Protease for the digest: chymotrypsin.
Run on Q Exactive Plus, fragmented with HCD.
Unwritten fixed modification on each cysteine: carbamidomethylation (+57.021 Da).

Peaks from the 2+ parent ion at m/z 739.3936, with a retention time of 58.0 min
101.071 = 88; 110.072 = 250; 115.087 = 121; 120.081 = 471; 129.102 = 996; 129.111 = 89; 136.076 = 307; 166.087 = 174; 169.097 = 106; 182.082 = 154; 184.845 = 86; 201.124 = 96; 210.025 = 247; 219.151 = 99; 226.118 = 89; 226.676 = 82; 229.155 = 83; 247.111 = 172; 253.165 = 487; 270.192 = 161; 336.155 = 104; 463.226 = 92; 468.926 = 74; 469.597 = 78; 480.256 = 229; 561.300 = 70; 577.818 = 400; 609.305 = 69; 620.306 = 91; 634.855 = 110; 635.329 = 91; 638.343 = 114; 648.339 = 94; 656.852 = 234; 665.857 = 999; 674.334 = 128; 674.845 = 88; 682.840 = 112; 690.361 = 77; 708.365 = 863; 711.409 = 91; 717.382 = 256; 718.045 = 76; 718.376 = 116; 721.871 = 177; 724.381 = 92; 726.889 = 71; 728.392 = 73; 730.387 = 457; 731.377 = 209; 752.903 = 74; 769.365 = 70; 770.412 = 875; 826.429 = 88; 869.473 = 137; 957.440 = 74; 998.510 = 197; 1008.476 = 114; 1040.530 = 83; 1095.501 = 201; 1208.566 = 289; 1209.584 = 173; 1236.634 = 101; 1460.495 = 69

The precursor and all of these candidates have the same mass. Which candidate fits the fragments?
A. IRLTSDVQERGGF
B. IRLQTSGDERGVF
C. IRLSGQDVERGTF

C = IRLSGQDVERGTF. b and y ion matches: 5 for A, 5 for B and 13 for C.

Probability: 99%
What each peak is: y1+ = 166.09 | y4+ = 480.26 | y5+ = 609.31 | y6+ = 708.37 | y9+ = 1008.48 | y10+ = 1095.50 | y12++ = 682.84 | b2+ = 270.19 | b7+ = 770.41 | b8+ = 869.47 | b9+ = 998.51 | b10++ = 577.82 | b12++ = 656.85 | y4-NH3+ = 463.23 | y6-H2O+ = 690.36 | y12-NH3++ = 674.33 | b2-NH3+ = 253.17 | b12-NH3++ = 648.34 | prec-H2O++ = 730.39 | internal-LS = 201.12 | immonium Q = 101.07 | immonium F = 120.08